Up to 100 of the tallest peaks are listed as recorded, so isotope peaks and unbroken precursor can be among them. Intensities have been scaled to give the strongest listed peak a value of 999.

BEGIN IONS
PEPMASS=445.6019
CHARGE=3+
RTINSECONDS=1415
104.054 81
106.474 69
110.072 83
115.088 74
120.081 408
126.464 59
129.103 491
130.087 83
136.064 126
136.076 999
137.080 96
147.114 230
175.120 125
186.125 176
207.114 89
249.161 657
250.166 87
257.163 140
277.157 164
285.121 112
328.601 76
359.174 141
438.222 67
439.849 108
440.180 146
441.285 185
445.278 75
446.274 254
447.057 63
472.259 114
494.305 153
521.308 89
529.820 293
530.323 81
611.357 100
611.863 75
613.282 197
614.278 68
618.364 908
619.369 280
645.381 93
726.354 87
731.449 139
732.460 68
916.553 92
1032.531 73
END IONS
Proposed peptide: LYAAGKIPGGFIK - confident, 99%
Elemental formula: C65H103N15O15
Intensity explained: 71%
Cleavages seen: 7 of 12
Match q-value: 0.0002
Source protein: Polyribonucleotide nucleotidyltransferase (pnp, A0A8S0WH99)
Measured neutral mass: 1333.784 Da
Residues whose order the peaks leave open: A4-K6, G9-I12
Matched peaks: y1 at 147.114, y5 at 521.308, y6 at 618.364, y7 at 731.449, y10^2 at 494.305, y11^2 at 529.820, y12^2 at 611.357, b2 at 277.157, y1-H2O at 129.103, y1-NH3 at 130.087, a2 at 249.161, int(GK) at 186.125, int(AGK) at 257.163, int(PGGF) at 359.174, int(PGGFI) at 472.259, immonium F at 120.081, immonium Y at 136.076, immonium Y 13C at 137.080, a2 13C at 250.166, y11^2 13C at 530.323, y12^2 13C at 611.863, y6 13C at 619.369

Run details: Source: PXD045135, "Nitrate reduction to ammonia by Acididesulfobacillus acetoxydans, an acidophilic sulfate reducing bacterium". Species: Acididesulfobacillus acetoxydans. Recorded for this sample: strain: DSM 29876; material: cells; medium: anoxic basal medium with glycerol and yeast extract; time: mid-exponential phase; treatment: nitrate as electron acceptor (20 mM nitrate). The proteins had been digested by trypsin. The instrument was Orbitrap Exploris 480, and the fragmentation method was HCD.